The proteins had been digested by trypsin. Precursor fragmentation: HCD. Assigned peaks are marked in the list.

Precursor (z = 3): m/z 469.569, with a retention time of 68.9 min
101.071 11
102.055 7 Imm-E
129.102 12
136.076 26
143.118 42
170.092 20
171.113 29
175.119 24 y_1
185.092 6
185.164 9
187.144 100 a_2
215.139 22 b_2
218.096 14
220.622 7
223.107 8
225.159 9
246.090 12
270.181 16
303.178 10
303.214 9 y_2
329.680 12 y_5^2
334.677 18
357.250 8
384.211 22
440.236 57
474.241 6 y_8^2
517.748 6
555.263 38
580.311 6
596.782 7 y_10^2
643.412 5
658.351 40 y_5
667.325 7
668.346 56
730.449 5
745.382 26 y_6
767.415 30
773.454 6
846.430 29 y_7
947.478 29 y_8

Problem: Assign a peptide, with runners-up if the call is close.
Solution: TLNMTTSPEEKR
Chance of being right: 99%
Alternatives: none close

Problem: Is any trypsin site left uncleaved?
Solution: Cleavage did not occur after K11; the total is 1.

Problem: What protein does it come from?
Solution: GMP synthase [glutamine-hydrolyzing] (GMPS, P49915), residues 326 to 337.

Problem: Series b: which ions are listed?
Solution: b2.